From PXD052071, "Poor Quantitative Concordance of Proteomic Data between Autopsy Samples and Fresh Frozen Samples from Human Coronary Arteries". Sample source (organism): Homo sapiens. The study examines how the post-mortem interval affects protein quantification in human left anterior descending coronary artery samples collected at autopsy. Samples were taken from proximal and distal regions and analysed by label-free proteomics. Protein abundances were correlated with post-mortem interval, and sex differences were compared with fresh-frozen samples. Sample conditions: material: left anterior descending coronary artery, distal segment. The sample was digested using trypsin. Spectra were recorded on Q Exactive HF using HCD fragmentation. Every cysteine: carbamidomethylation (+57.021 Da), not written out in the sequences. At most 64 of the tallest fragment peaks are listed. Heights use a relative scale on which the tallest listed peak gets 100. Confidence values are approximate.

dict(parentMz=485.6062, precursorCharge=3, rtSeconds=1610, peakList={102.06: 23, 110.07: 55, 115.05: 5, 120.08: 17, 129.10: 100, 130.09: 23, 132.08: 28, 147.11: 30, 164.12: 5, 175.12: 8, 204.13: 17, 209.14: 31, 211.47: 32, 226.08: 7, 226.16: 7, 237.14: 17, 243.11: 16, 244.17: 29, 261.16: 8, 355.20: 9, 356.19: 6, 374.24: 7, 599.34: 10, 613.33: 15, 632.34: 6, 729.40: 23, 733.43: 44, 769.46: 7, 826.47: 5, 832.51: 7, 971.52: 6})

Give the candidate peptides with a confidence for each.
NQLKELPEKMPK - firm

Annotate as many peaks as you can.
- 147.11: y1
- 244.17: y2
- 632.34: y5
- 729.40: y6
- 971.52: y8
- 243.11: b2
- 356.19: b3
- 613.33: b5
- 129.10: y1-H2O
- 130.09: y1-NH3
- 226.16: y2-H2O
- 226.08: b2-NH3
- 355.20: b6-NH3(2+)
- 102.06: imm. E

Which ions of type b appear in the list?
b2, b3 and b5.

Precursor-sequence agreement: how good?
The calculated m/z equals 485.6060; accordingly, the error equals +0.3 ppm.